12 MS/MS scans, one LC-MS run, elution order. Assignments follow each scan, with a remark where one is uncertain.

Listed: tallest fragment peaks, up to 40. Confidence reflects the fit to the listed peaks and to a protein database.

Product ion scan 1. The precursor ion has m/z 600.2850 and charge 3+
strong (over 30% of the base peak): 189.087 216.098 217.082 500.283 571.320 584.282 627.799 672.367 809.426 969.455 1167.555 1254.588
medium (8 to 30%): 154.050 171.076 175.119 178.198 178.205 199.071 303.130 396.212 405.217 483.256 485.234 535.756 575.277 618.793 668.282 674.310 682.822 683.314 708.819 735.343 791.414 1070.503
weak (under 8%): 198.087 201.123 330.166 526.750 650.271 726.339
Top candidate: SEISQSPTC(cam)HTAPVER
Probability: 0.99
Other contenders: n/a
Fragment matches: y(10) = 1167.555, b(2) = 217.082, a(2) = 189.087, y(7) = 809.426, y(6) = 672.367, y(10)++ = 584.282, y(4) = 500.283, y(5) = 571.320, y(11) = 1254.588, y(8) = 969.455, y(11)++ = 627.799, int SQ = 216.098, y(9) = 1070.503, y(1) = 175.119, y(13)++ = 735.343, y(12)-NH3++ = 683.314, y(10)-H2O++ = 575.277, y(11)-H2O++ = 618.793, y(8)++ = 485.234, y(9)++ = 535.756, y(4)-NH3 = 483.256, y(12)-H2O++ = 682.822, int SQS = 303.130, y(7)++ = 405.217, b(2)-H2O = 199.071, int PTC(cam)HTA = 668.282, y(7)-H2O = 791.414, y(7)-H2O++ = 396.212, b(3) = 330.166, y(13)-H2O++ = 726.339, y(9)-H2O++ = 526.750, int SQ-H2O = 198.087, int IS = 201.123

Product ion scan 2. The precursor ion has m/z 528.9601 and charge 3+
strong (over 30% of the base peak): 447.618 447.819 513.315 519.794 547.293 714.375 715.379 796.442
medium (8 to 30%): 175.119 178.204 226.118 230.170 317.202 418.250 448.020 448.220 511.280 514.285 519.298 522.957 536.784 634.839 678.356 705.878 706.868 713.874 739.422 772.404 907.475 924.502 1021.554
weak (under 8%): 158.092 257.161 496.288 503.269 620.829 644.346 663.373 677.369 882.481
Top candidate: (tmt)-STEPQGSRPALGR
Probability: 0.99
Other contenders: n/a
Fragment matches: b(3) = 547.293, y(10)++ = 519.794, y(5) = 513.315, y(8)-NH3 = 796.442, y(10)-NH3 = 1021.554, y(1) = 175.119, b(2) = 418.250, a(3) = 519.298, prec-H2O+++ = 522.957, y(10)-NH3++ = 511.280, cleaved tag = 230.170, b(1) = 317.202, y(9)-NH3 = 924.502, y(7)-NH3 = 739.422, b(8)++ = 536.784, b(12)++ = 705.878, b(5) = 772.404, y(12)++ = 634.839, int PQ = 226.118, b(10)++ = 620.829, b(4) = 644.346, y(5)-NH3 = 496.288, b(11)++ = 677.369, y(1)-NH3 = 158.092, y(5)++ = 257.161

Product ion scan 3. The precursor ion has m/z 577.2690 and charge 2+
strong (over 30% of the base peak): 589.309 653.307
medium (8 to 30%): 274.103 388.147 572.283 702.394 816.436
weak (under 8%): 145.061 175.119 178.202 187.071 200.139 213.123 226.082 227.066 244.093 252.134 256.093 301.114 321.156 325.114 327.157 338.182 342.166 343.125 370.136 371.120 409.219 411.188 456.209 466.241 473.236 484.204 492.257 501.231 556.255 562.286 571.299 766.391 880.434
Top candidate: SGENIPM(ox)AYR
Probability: 0.99
Other contenders: n/a
Fragment matches: y(5)-CH4SO = 589.309, y(5) = 653.307, y(7)-CH4SO = 816.436, y(6)-CH4SO = 702.394, b(3) = 274.103, b(4) = 388.147, b(2) = 145.061, y(1) = 175.119, y(5)++ = 327.157, y(3) = 409.219, y(7) = 880.434, int GEN = 301.114, b(5) = 501.231, b(4)-NH3 = 371.120, y(4)-CH4SO = 492.257, y(6) = 766.391, a(5) = 473.236, b(4)-H2O = 370.136, y(4) = 556.255, y(2) = 338.182, b(3)-H2O = 256.093, b(5)-NH3 = 484.204, y(2)-NH3 = 321.156

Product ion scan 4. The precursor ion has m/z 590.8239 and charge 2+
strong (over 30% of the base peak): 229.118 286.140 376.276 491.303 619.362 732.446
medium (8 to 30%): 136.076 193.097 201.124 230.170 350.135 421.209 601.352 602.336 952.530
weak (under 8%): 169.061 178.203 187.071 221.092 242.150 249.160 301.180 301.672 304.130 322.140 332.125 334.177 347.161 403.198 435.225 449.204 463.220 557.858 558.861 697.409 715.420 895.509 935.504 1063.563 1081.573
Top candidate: VEGYIQDK(tmt)
Probability: 0.99
Other contenders: n/a
Fragment matches: y(3) = 619.362, y(1) = 376.276, y(4) = 732.446, y(2) = 491.303, b(3) = 286.140, b(2) = 229.118, a(2) = 201.124, y(3)-NH3 = 602.336, y(6) = 952.530, imm(Y) = 136.076, a(4) = 421.209, cleaved tag = 230.170, int GY-CO = 193.097, int EGY = 350.135, y(3)-H2O = 601.352, y(5) = 895.509, int GY = 221.092, int EG = 187.071, b(4) = 449.204, int EGY-H2O = 332.125, int GYI = 334.177, int IQ = 242.150, y(7) = 1081.573, y(7)-H2O = 1063.563, int EG-H2O = 169.061, int EGYI = 463.220, y(6)-NH3 = 935.504, y(4)-NH3 = 715.420

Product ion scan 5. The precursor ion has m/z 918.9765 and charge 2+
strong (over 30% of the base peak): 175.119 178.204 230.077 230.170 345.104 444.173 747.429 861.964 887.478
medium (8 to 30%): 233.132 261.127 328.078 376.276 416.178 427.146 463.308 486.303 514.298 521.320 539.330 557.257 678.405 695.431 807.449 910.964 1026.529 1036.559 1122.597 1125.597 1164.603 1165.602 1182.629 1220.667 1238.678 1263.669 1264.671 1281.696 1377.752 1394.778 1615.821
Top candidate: DNDVLVEEVEPAPVRR
Probability: 0.90
Other contenders: n/a
Fragment matches: b(3) = 345.104, b(4) = 444.173, b(2) = 230.077, y(1) = 175.119, y(6) = 695.431, y(6)-NH3 = 678.405, a(4) = 416.178, y(10)-NH3 = 1164.603, b(4)-NH3 = 427.146, int PAPVR = 521.320, b(3)-NH3 = 328.078, b(5) = 557.257, y(7)-NH3 = 807.449, y(11)-NH3 = 1263.669

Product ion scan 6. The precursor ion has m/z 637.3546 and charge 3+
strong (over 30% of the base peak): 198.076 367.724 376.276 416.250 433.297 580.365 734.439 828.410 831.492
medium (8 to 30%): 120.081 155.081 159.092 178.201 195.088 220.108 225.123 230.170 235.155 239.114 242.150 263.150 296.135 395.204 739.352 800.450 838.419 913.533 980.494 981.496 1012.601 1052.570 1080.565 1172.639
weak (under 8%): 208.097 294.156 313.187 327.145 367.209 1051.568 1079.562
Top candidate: LQASWVTHGVPPGFGK(tmt)
Probability: 0.99
Other contenders: n/a
Fragment matches: y(6) = 831.492, y(5) = 734.439, y(6)++ = 416.250, y(2) = 433.297, y(5)++ = 367.724, y(1) = 376.276, y(3) = 580.365, cleaved tag = 230.170, b(2) = 242.150, imm(F) = 120.081, b(9) isotope = 981.496, b(9) = 980.494, int PG = 155.081, int THG = 296.135, b(2)-NH3 = 225.123, int VTHG = 395.204, imm(W) = 159.092, y(7)-NH3 = 913.533, int HG = 195.088, a(10) isotope = 1052.570, int TH = 239.114, a(10) = 1051.568, b(3) = 313.187, int HGV = 294.156, b(10) = 1079.562

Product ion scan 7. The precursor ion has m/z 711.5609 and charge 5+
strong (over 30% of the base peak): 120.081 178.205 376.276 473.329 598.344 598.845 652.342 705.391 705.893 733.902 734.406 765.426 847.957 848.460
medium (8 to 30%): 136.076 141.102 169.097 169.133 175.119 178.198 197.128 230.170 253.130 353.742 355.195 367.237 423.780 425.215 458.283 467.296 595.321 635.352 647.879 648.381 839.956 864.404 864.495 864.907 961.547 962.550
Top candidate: (tmt)-LDHNTNYFAEAFEHN(deam)GRPYSLLVYIPSR
Probability: 0.35
Other contenders: (tmt)-LDHNTN(deam)YFAEAFEHNGRPYSLLVYIPSR (0.15); (tmt)-LDHN(deam)TNYFAEAFEHNGRPYSLLVYIPSR (0.05); other (0.45)
Fragment matches (best match): imm(F) = 120.081, imm(Y) = 136.076, y(1) = 175.119, b(2) = 458.283, y(5) = 635.352, cleaved tag = 230.170, b(4)++ = 355.195

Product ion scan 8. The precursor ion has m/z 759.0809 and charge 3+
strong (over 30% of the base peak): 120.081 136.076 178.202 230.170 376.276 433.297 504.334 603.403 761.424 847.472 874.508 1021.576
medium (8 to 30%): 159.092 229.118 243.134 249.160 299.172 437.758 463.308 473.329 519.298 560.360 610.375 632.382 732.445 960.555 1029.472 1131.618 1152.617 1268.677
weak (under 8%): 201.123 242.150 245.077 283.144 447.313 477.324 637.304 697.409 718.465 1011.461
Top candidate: (tmt)-TTSLELFMYLN(deam)EVAGK(tmt)
Probability: 0.99
Other contenders: n/a
Fragment matches: b(6) = 874.508, b(5) = 761.424, y(3) = 504.334, b(7) = 1021.576, imm(F) = 120.081, y(1) = 376.276, y(6) = 847.472, cleaved tag = 230.170, imm(Y) = 136.076, y(2) = 433.297, y(4) = 603.403, b(8) = 1152.617, y(5) = 732.445, b(4) = 632.382, y(7) = 960.555, b(3) = 519.298, int LE = 243.134, int LN(deam) = 229.118, int SL = 201.123, int N(deam)E = 245.077

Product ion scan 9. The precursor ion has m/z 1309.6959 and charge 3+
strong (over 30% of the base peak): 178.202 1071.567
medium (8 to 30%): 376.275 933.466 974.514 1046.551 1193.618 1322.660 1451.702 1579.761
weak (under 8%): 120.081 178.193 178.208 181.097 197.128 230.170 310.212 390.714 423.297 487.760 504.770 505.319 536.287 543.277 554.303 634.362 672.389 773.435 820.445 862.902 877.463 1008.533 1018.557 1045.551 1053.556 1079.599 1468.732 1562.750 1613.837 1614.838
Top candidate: (tmt)-GGSLQTC(cam)IFEEQPTLPVLLPTSSGLPPGWEEK(tmt) isolated at M+1
Probability: 0.99
Other contenders: n/a
Fragment matches: y(7) = 1071.567, b(8) = 1046.551, b(7) = 933.466, b(9) = 1193.618, y(1) = 376.275, b(12) = 1579.761, b(11) = 1451.702, b(10) = 1322.660, y(6) = 974.514, int LPV = 310.212, y(5) = 877.463, y(13) isotope = 1614.838, cleaved tag = 230.170, b(5) = 672.389, y(13) = 1613.837, a(8) = 1018.557, y(7)++ = 536.287, int PV = 197.128, y(2) = 505.319, b(6) = 773.435, y(7)-H2O = 1053.556, imm(F) = 120.081, int LPVL = 423.297, int PTSSGL = 543.277, y(3) = 634.362, y(4) = 820.445, y(6)++ = 487.760

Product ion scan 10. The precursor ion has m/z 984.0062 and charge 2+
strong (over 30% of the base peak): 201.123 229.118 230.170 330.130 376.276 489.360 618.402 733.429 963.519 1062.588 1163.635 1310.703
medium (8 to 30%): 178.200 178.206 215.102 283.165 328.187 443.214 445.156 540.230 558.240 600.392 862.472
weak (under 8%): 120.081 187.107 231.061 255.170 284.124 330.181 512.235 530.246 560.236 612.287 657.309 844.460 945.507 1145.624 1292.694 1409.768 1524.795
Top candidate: DLVDDVFTVTEDEIK(tmt)
Probability: 0.99
Other contenders: n/a
Fragment matches: y(6) = 963.519, y(1) = 376.276, a(2) = 201.123, y(9) = 1310.703, y(8) = 1163.635, int VDD = 330.130, b(2) = 229.118, y(3) = 618.402, y(7) = 1062.588, y(4) = 733.429, y(2) = 489.360, cleaved tag = 230.170, y(5) = 862.472, b(5) = 558.240, b(3) = 328.187, b(4) = 443.214, int VD = 215.102, y(3)-H2O = 600.392, b(5)-H2O = 540.230, b(6) = 657.309, imm(F) = 120.081, y(8)-H2O = 1145.624, y(5)-H2O = 844.460, y(10) = 1409.768, y(9)-H2O = 1292.694, y(11) = 1524.795, int DD = 231.061, int VD-CO = 187.107, a(5) = 530.246, y(6)-H2O = 945.507

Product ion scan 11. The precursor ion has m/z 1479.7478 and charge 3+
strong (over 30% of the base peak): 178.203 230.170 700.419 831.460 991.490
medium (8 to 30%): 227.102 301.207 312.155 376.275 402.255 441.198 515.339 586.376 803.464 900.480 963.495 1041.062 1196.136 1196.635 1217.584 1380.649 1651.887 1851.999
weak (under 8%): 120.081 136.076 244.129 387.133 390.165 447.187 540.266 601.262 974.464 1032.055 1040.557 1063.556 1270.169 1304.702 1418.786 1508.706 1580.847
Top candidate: (tmt)-ATIANMC(cam)PEYGATAAFFPVDEVSIAYLLQTGREEDK(tmt) isolated at M+1
Probability: 0.99
Other contenders: n/a
Fragment matches: b(7) = 991.490, b(5) = 700.419, b(6) = 831.460, cleaved tag = 230.170, b(4) = 586.376, b(9) = 1217.584, b(2) = 402.255, b(3) = 515.339, y(1) = 376.275, a(7) = 963.495, y(19)++ isotope = 1196.635, y(16)++ isotope = 1041.062, int PE = 227.102, b(1) = 301.207, b(10) = 1380.649, a(6) = 803.464, y(12) = 1651.887, y(19)++ = 1196.136, int PVD = 312.155, int PVDE = 441.198, y(14) = 1851.999, b(7)-NH3 = 974.464, int PEYG = 447.187, y(11) = 1580.847, y(9) = 1304.702, imm(Y) = 136.076, y(16)++ = 1040.557, int C(cam)PE = 387.133, y(16)-NH3++ = 1032.055, b(12) = 1508.706, int PEY = 390.165, y(7) = 1063.556, int PVDEV = 540.266, int ATA = 244.129, imm(F) = 120.081

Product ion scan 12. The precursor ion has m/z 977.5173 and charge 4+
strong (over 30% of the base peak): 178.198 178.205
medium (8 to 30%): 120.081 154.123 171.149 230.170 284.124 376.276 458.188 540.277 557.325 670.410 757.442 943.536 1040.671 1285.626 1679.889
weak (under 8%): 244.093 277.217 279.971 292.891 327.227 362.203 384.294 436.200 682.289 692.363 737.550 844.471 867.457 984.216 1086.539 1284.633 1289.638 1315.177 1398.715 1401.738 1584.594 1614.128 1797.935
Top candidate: (tmt)-QQALSSVQDVDVVVSDLVDPALLGAASMVLDYTTR isolated at M+2
Probability: 0.60
Other contenders: other (0.40)
Fragment matches: b(4) = 670.410, y(4) = 540.277, cleaved tag = 230.170, b(7) = 943.536, b(3) = 557.325, b(5) = 757.442, y(12) isotope = 1285.626, int DPA = 284.124, int QDVD = 458.188, b(6) = 844.471, y(12) = 1284.633, y(7) = 867.457

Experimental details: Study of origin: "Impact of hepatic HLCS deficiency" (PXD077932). Sample species: Mus musculus. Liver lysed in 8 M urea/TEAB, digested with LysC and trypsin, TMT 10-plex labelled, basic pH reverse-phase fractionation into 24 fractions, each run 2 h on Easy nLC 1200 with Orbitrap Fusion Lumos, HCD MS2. Conditions of this sample: run type: fraction series; material: liver; genotype: Hlcs floxed; time: 24 h fasted; tmt mix: eGFP-injected control and iCre-injected Hlcs liver knockout; fraction: 8. Enzyme used for proteolysis: trypsin. Acquired on Orbitrap Fusion Lumos with HCD.